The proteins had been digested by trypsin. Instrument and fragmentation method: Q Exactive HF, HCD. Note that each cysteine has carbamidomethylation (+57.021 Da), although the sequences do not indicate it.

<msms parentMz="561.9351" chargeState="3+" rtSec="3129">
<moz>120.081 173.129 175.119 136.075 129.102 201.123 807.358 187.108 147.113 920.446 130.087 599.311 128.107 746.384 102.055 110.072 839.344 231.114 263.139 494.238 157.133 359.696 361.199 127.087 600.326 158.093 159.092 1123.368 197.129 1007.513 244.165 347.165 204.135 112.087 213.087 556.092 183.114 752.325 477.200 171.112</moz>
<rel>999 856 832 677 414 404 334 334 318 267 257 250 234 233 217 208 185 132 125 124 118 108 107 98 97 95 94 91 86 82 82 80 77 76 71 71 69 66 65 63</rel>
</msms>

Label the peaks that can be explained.
ion	m/z
y1 +R	175.119
y3 +GD	347.165
y4 +F	494.238
y6 +EE	752.325
y7 +S	839.344
b5	599.311
b6 +F	746.384
y1-NH3	158.093
y4-NH3	477.200
imm(E)	102.055
imm(R-NH3)	112.087
imm(F)	120.081

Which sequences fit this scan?
IVRDDFVSEEFGDR
Chance of being right: 0.99
Not ruled out: -

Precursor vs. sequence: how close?
Compared with the calculated m/z (561.9373), the error amounts to -3.9 ppm.

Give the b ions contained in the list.
b5 and b6.

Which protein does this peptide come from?
CobW C-terminal domain-containing protein (PTTT1_LOCUS36248, A0A8J9X794), residues 508 to 521.

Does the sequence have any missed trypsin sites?
The chain stayed uncut after R3, which makes 1.